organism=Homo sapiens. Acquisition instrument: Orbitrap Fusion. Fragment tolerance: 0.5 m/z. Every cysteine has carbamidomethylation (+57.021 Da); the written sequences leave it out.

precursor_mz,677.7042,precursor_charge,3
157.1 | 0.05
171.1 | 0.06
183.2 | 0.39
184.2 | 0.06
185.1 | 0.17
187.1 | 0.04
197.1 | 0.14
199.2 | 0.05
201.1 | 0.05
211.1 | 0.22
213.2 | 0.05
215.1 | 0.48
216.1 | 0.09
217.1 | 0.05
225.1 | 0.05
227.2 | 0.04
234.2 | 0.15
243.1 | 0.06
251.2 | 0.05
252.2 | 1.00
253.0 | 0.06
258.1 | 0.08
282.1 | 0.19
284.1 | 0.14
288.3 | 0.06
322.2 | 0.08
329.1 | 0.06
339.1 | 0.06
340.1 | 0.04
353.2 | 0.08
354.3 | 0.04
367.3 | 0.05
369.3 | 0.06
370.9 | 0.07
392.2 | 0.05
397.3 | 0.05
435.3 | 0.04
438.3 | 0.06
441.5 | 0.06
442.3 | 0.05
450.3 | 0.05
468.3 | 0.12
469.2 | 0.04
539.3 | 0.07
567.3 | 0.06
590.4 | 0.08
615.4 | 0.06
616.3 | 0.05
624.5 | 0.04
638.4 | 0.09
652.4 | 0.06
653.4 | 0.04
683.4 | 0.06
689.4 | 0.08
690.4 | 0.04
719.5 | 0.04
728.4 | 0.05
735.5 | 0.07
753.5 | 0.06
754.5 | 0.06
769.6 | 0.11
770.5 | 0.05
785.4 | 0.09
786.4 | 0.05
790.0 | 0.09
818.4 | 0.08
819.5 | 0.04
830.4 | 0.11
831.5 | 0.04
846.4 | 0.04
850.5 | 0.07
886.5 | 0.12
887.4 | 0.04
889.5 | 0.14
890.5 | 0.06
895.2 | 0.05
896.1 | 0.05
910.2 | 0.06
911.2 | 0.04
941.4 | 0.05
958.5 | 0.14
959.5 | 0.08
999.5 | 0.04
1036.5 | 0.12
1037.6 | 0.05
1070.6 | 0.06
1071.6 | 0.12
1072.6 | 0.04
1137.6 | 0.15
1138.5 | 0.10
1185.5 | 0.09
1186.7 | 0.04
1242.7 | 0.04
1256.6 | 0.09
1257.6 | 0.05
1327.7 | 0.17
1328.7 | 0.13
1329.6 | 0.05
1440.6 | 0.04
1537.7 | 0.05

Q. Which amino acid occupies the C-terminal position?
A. Lysine, i.e. K.

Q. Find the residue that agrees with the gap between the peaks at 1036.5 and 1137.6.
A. The gap amounts to 101.1; the matching residue is threonine (T) at residue mass 101.0.

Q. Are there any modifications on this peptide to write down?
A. Yes, record a heavy SILAC label on K16 and a heavy SILAC label on K19.

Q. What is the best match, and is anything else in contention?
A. ELPLAADALTFAEVSK(+8)DPK(+8)
ID confidence: 99%
Lower-ranked matches: none close

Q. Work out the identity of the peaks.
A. 215.1 is a2, 225.1 is b2-H2O, 234.2 is y2-H2O, 243.1 is b2, 252.2 is y2, 322.2 is b3-H2O, 367.3 is y3, 590.4 is y5, 689.4 is y6, 690.4 is y6 13C, 754.5 is y14(2+), 790.0 is y15(2+), 818.4 is y7, 819.5 is y7 13C, 846.4 is y16(2+), 886.5 is y17-NH3(2+) or y17-H2O(2+), 889.5 is y8, 895.2 is y17(2+), 1036.5 is y9, 1037.6 is y9 13C, 1137.6 is y10, 1138.5 is y10 13C

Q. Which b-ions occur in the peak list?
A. b2.